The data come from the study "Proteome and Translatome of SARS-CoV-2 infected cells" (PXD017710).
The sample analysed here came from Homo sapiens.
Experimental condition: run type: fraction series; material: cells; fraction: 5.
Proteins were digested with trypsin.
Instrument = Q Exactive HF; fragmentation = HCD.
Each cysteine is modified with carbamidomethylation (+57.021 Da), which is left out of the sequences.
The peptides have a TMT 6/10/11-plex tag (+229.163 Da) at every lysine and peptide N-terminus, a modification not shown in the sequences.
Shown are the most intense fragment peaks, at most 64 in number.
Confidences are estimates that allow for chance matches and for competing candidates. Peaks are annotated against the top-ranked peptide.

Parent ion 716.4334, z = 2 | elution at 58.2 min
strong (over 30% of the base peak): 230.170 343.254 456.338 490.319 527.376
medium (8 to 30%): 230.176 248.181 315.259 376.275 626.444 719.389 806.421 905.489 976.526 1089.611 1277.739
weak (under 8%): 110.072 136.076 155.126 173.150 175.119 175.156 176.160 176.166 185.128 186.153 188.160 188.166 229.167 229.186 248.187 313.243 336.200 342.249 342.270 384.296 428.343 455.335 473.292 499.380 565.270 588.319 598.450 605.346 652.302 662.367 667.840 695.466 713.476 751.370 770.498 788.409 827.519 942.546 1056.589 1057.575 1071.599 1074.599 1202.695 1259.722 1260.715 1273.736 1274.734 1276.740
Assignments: 376.275: y1 +K | 490.319: y2 +N | 605.346: y3 +D | 662.367: y4 +G | 719.389: y5 +G | 806.421: y6 +S | 905.489: y7 +V | 976.526: y8 +A | 1089.611: y9 +L | 343.254: b1 +I | 456.338: b2 +L | 527.376: b3 +A | 626.444: b4 +V | 713.476: b5 +S | 770.498: b6 +G | 827.519: b7 +G | 942.546: b8 +D | 1056.589: b9 +N | 473.292: y2-NH3 | 588.319: y3-NH3 | 788.409: y6-H2O | 1071.599: y9-H2O | 695.466: b5-H2O | 315.259: a1 | 428.343: a2 | 499.380: a3 | 598.450: a4 | 185.128: int(LA) | 230.170: cleaved tag
Assignment: ILAVSGGDNK
Probability correct: 99%
Alternatives: none found
Formula: C57[13C]8H112N14[15N]2O19; Bonds covered: 9 of 9; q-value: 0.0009; Organism: Homo sapiens; Measured neutral mass: 1430.852 Da; Specificity: one end was not made by the enzyme; Order not shown by the fragments: none